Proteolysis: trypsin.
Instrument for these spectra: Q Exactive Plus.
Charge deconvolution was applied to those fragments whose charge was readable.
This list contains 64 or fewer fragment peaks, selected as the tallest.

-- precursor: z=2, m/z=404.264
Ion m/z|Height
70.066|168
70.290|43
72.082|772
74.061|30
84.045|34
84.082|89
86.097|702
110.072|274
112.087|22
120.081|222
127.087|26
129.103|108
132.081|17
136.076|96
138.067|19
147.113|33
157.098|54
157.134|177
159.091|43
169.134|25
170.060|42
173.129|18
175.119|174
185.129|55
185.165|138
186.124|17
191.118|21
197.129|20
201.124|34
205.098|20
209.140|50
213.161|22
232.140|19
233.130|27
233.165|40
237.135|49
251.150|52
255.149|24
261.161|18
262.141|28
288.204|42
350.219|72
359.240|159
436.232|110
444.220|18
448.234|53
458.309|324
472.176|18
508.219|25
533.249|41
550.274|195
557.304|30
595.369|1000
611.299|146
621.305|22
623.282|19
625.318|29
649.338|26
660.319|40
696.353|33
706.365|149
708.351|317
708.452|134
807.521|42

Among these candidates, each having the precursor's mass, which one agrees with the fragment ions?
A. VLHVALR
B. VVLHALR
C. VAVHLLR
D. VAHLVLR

A, namely VLHVALR. Matched b and y fragment ions: 8 for A, 4 for B, 3 for C and 3 for D.

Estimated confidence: confident, 99%
Peak identities: {"595.369": "y5", "72.082": "imm. V", "86.097": "imm. L/I", "458.309": "y4", "110.072": "imm. H", "157.134": "AL-CO internal", "175.119": "y1", "359.240": "y3", "185.165": "a2", "708.452": "y6", "350.219": "b3", "185.129": "AL internal", "251.150": "LH internal", "209.140": "HV-CO internal", "237.135": "HV internal", "807.521": "parent", "288.204": "y2", "213.161": "b2", "112.087": "imm. R-NH3"}